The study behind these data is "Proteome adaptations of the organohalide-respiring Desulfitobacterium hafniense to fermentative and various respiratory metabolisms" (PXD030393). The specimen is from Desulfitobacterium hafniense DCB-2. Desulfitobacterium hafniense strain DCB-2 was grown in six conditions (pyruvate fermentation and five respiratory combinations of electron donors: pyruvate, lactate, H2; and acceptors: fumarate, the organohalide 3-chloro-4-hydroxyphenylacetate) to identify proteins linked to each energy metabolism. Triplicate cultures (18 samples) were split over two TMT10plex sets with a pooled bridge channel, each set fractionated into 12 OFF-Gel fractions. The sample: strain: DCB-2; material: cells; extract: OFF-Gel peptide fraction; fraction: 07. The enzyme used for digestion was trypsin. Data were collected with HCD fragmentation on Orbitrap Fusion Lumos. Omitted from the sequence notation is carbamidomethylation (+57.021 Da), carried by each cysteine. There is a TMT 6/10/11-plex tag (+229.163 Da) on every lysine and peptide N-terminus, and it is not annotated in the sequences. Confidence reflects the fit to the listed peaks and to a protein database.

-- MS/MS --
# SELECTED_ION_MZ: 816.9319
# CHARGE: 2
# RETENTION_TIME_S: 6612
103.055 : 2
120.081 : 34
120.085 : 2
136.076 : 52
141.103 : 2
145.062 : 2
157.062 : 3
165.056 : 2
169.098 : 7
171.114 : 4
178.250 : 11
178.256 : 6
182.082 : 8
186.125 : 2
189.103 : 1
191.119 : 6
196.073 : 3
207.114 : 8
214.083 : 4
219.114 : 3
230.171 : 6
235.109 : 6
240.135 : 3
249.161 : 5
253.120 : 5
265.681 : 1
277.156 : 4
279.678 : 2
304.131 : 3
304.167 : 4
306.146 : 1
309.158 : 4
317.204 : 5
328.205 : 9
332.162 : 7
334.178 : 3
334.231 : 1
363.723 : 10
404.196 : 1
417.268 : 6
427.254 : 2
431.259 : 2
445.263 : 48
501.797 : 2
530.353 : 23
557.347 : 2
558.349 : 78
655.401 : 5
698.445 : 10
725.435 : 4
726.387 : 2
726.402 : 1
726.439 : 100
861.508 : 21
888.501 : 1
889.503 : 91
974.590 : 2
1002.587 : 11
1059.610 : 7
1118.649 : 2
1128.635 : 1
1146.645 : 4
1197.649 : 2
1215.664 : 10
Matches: {"SQIPAYLGSSFAY": "secure, 99%"}
Formula: C74[13C]4H114N15[15N]O22 | Monoisotopic mass: 1631.8398 Da | Precursor error: +5.8 ppm | Backbone bonds with an ion: 11 of 12 | From protein: Uracil-xanthine permease (Dhaf_3856, B8FS84) | Position in protein: 62-74 | Species: Desulfitobacterium hafniense | Precursor neutral mass: 1631.849 Da
Annotation: 182.082 = y1, 253.120 = y2, 317.204 = b1, 445.263 = b2, 558.349 = b3, 655.401 = b4, 726.439 = b5, 889.503 = b6, 1002.587 = b7, 1059.610 = b8, 1146.645 = b9, 235.109 = y2-H2O, 427.254 = b2-H2O, 1128.635 = b9-H2O, 1215.664 = b10-H2O, 417.268 = a2, 530.353 = a3, 698.445 = a5, 861.508 = a6, 974.590 = a7, 1118.649 = a9, 141.103 = int PA-CO, 145.062 = int GS, 169.098 = int PA, 171.114 = int LG, 191.119 = int FA-CO, 219.114 = int FA, 249.161 = int YL-CO, 277.156 = int YL, 306.146 = int SFA, 332.162 = int PAY, 334.178 = int YLG, 120.081 = immonium F, 136.076 = immonium Y, 230.171 = intact tag